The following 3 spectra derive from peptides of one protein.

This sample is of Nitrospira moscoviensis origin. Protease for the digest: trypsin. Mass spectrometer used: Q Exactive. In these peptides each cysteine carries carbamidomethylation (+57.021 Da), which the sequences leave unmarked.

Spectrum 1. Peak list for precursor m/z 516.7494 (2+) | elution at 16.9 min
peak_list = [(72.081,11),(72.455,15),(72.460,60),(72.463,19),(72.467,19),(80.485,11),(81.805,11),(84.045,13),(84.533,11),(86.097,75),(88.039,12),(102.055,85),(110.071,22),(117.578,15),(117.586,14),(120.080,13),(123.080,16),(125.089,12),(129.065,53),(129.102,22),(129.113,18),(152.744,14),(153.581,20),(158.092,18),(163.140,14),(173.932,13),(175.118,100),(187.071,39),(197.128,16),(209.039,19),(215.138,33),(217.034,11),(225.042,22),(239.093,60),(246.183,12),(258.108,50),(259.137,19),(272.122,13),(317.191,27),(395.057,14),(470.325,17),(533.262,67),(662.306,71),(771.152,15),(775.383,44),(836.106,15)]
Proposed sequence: AGELETDAAR (99%)
Ion assignments:
84.05 → imm. E-H2O
86.10 → imm. L/I
88.04 → imm. D
102.06 → imm. E
129.07 → b2
129.11 → imm. R
158.09 → y1-NH3
175.12 → y1
258.11 → b3
317.19 → y3
533.26 → y5
662.31 → y6
775.38 → y7

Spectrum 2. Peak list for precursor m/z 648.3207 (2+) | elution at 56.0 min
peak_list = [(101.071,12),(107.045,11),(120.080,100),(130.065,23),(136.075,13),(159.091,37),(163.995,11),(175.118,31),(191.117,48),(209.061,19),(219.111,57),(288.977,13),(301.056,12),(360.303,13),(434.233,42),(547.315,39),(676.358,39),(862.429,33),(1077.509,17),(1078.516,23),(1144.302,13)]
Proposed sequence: FATNWELSTAR (99%)
Ion assignments:
120.08 → imm. F
159.09 → imm. W
175.12 → y1
191.12 → a2
219.11 → b2
434.23 → y4
547.32 → y5
676.36 → y6
862.43 → y7

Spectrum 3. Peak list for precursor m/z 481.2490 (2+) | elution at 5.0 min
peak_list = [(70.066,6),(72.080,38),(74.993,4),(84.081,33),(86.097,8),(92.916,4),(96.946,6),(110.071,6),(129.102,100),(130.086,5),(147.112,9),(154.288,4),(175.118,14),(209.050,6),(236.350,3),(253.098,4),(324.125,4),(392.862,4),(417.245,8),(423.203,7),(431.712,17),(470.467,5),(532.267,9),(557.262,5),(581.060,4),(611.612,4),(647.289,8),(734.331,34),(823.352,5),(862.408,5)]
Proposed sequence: VKSDDLER (99%)
Ion assignments:
72.08 → imm. V
84.08 → imm. K-NH3
86.10 → imm. L/I
175.12 → y1
417.25 → y3
423.20 → y7-NH3²⁺
431.71 → y7²⁺
532.27 → y4
647.29 → y5
734.33 → y6
862.41 → y7

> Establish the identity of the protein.
OmpA-like domain-containing protein (NITMOv2_2507, A0A0K2GD97).

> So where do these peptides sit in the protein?
VKSDDLER (129-136), AGELETDAAR (222-231), FATNWELSTAR (441-451).

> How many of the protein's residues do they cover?
Coverage = 29/513 residues = 6%.